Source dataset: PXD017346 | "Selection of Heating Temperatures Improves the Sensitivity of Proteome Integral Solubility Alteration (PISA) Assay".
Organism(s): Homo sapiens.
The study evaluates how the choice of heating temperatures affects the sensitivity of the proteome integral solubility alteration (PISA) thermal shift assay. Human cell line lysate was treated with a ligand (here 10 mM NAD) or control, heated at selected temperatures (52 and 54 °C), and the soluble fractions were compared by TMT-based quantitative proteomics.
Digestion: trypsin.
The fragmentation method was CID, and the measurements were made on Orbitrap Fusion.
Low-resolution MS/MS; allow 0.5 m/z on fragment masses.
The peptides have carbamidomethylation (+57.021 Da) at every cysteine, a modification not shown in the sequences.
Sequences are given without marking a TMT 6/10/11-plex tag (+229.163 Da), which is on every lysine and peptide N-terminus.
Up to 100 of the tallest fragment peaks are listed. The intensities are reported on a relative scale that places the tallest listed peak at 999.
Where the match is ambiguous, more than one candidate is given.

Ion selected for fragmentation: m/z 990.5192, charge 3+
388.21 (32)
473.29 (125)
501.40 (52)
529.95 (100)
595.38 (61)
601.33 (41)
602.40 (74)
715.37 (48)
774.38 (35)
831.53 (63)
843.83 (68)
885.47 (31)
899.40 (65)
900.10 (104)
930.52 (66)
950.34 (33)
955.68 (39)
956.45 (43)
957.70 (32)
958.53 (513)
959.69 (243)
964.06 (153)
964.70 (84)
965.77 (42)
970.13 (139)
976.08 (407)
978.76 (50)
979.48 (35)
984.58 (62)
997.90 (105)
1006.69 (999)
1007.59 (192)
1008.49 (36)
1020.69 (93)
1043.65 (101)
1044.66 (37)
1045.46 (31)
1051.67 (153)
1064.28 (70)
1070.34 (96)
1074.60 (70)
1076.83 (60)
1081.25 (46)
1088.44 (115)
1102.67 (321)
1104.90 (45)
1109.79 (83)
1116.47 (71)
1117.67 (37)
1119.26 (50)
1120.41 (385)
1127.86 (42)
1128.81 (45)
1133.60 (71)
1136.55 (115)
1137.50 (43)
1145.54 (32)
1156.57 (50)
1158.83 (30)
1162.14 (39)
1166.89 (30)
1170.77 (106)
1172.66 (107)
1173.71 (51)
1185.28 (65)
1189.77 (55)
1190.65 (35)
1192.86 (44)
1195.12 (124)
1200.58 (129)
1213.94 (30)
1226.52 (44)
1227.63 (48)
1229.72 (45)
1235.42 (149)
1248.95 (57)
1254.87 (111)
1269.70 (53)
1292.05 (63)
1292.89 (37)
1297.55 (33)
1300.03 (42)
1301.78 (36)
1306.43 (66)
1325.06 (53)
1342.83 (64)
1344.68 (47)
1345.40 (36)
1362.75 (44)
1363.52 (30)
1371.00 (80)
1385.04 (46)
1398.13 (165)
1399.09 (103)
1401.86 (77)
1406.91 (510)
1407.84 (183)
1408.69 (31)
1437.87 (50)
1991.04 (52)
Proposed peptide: GTITIQDTGIGMTQEELVSNLGTIAR with a sodium ion in place of a proton (+21.982 Da); the site is not settled - 90%
Fragment matches: y8 at 831.53, y9 at 930.52, y10 at 1043.65, y11 at 1172.66, y19++ at 1006.69, y20++ at 1064.28, y23++ at 1235.42, b2 at 388.21, b3 at 501.40, b4 at 602.40, b5 at 715.37, b7 at 958.53, b9 at 1116.47, b10 at 1229.72, b15++ at 899.40, b16++ at 964.06, b17++ at 1020.69, b18++ at 1070.34, b20++ at 1170.77, b24++ at 1362.75, b25++ at 1398.13, b11-NH3 at 1269.70, a3 at 473.29, y19-H2O++ or y19-NH3++ at 997.90, b7 isotope at 959.69, y10 isotope at 1044.66, b9 isotope at 1117.67, y11 isotope at 1173.71